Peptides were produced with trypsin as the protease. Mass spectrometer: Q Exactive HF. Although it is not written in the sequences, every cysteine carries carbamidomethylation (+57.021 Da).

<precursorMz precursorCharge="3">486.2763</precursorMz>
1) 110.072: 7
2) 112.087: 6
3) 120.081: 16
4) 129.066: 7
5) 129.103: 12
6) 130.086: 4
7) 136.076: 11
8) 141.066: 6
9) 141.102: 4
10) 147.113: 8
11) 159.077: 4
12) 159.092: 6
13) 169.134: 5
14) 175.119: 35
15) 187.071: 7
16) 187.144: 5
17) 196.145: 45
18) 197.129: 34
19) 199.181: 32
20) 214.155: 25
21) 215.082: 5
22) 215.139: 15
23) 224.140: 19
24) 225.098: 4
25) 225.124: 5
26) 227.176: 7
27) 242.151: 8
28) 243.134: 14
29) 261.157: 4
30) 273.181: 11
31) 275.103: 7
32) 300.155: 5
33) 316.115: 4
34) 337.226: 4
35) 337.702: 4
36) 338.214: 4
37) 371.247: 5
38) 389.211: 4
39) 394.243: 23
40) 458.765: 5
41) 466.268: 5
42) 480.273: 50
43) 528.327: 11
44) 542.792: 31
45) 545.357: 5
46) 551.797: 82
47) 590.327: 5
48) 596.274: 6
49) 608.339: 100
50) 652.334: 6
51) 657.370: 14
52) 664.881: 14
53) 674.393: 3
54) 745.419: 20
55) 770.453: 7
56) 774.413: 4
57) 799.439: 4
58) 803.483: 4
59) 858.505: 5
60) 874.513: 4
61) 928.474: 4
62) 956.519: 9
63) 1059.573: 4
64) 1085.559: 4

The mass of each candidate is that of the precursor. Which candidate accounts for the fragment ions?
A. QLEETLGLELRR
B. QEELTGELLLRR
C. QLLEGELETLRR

C (QLLEGELETLRR).

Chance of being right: 0.99
Peak annotations: 175.12 (y_1), 545.36 (y_4), 273.18 (y_4²⁺), 674.39 (y_5), 337.70 (y_5²⁺), 394.24 (y_6²⁺), 458.77 (y_7²⁺), 551.80 (y_9²⁺), 608.34 (y_10²⁺), 664.88 (y_11²⁺), 242.15 (b_2), 528.33 (y_4-NH3), 657.37 (y_5-NH3), 770.45 (y_6-NH3), 956.52 (y_8-NH3), 1085.56 (y_9-NH3), 542.79 (y_9-H2O²⁺), 224.14 (b_2-H2O), 225.12 (b_2-NH3), 337.23 (b_3-H2O), 466.27 (b_4-H2O), 652.33 (b_6-H2O), 214.16 (a_2), 480.27 (parent-H2O³⁺), 159.08 (internal EG-CO), 187.07 (internal EG), 187.14 (internal TL-CO), 197.13 (internal TL-H2O), 199.18 (internal LL-CO), 215.14 (internal TL), 227.18 (internal LL), 243.13 (internal LE), 300.16 (internal LEG), 316.12 (internal EGE), 112.09 (R-NH3 immonium)